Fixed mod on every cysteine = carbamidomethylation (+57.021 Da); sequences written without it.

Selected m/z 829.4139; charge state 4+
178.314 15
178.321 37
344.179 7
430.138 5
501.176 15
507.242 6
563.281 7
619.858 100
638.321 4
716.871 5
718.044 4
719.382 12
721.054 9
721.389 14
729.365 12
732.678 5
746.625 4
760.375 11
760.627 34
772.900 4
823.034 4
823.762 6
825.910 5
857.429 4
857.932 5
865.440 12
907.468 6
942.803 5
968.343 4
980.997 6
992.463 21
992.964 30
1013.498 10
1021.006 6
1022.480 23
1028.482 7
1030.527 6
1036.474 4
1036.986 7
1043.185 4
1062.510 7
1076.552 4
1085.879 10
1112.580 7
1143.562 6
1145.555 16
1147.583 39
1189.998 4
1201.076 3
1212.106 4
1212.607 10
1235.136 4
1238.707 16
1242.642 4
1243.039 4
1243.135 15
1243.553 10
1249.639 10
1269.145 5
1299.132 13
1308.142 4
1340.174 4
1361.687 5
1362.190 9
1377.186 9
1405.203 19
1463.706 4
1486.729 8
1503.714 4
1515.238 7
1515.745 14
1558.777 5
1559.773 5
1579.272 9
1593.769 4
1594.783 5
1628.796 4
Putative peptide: IYPDGRVPDDNPFVGQPGVRPEIWSYGQR
Confidence: 99%
Intensity explained: 43%; Bonds covered: 19 of 28; Order taken from the database: P3-D4, V7-P8, N11-F13, G15-Q16, P17-V19, R20-P21, I23-W24
What each peak is: 772.900 y13++; 865.440 y15++; 942.803 y25+++; 760.375 y27++++; 344.179 z3; 507.242 z4; 1022.480 z8; 638.321 z10++; 857.429 z15++; 1143.562 z20++; 1201.076 z21++; 1299.132 z23++; 1377.186 z24++; 1062.510 z28+++; 1013.498 b9; 563.281 c5; 719.382 c6; 1030.527 c9; 1145.555 c10; 1503.714 c13; 1021.006 c19++; 1147.583 c21++; 1212.106 c22++; 1361.687 c24++; 1405.203 c25++; 1486.729 c26++; 1515.238 c27++; 1579.272 c28++; 760.627 y27++++ M+1; 857.932 z15++ M+1; 1212.607 c22++ M+1; 1362.190 c24++ M+1; 1515.745 c27++ M+1

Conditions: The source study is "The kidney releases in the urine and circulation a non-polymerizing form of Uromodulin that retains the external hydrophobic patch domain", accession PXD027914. The sample: organism: Homo sapiens; method: Orbitrap Fusion Lumos, trypsin digest, EThcD. For digestion, trypsin was used. These are EThcD spectra.